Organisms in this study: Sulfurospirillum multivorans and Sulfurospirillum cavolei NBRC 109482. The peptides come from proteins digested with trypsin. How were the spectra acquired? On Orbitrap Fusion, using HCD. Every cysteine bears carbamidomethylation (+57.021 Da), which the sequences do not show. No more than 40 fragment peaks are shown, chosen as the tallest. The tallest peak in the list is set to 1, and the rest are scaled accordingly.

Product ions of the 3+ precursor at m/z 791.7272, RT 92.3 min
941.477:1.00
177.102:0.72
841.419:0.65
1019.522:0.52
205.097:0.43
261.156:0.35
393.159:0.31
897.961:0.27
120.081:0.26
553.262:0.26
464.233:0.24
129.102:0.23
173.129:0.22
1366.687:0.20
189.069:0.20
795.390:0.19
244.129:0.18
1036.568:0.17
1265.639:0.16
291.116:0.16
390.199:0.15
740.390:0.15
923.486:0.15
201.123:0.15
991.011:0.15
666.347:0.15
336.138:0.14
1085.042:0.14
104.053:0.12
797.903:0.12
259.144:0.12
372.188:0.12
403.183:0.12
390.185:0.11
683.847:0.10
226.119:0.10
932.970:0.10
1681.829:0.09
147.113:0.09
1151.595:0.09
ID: GFMGVSISDLTNDLKELYENK, 99%
Modified residues: none; Formula: C104H165N25O36S; Error: +1.2 ppm; Protein match: Periplasmic serine endoprotease (SMUL_1965, A0AA86ALV4); Protein positions: 274-294; Taxon: Sulfurospirillum multivorans; Order not shown by the fragments: G1-F2
What each peak is:
104.053	Imm-M
120.081	Imm-F
129.102	y1-H2O
147.113	y1
173.129	int(SI-CO)
177.102	a2
189.069	int(MG)
201.123	int(SI)
205.097	b2
244.129	y2-NH3
261.156	y2
336.138	b3
372.188	y3-H2O
390.199	y3
393.159	b4
403.183	int(SISD)
553.262	y4
666.347	y5
683.847	y11++
740.390	y12++
795.390	y6
797.903	y13++
841.419	y14++
897.961	y15++
923.486	y7
932.970	y16-NH3++
941.477	y16++
991.011	y17++
1019.522	y18++
1036.568	y8
1085.042	y19++
1151.595	y9
1265.639	y10
1366.687	y11
1681.829	y14